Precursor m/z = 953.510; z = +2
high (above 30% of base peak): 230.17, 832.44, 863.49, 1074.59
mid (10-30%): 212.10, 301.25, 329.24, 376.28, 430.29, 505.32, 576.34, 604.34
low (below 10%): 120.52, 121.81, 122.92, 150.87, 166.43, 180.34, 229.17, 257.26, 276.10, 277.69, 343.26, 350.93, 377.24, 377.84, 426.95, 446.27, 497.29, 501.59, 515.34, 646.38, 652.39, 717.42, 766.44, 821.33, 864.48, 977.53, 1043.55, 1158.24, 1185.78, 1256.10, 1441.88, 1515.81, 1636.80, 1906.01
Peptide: [TMT6plex]-VTC[Propionamide]IDPNPNFEK[TMT6plex] (secure, 99%)
Modifications: a TMT 6/10/11-plex tag on the N-terminus, propionamide on C3 and a TMT 6/10/11-plex tag on K12
Elemental formula: C79[13C]8H138N18[15N]2O25S
Calculated mass: 1905.0072 Da
Intensity explained: 77%
Cleavages seen: 11 of 11
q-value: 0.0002
Order not fixed by the main ion series: none
Identified fragments:
ion	m/z
cleaved tag	230.17
b5	832.44
y7	1074.59
y5	863.49
y1	376.28
a1	301.25
b1	329.24
b3	604.34
b2	430.29
int PN	212.10
a3	576.34
y2	505.32
b7	1043.55
y3	652.39
b4	717.42
int TC[Propionamide]	276.10
y6	977.53
y4	766.44

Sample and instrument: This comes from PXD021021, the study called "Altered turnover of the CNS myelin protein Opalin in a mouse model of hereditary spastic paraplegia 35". The sample material stems from Mus musculus. Experimental condition: material: brain myelin; mixed conditions: wild type and FA2H knockout at 6, 13 and 17 months. The enzyme used for digestion was trypsin. The instrument used was LTQ Orbitrap Velos. Processing: isotope clusters collapsed and converted to charge 1; other peaks left as measured.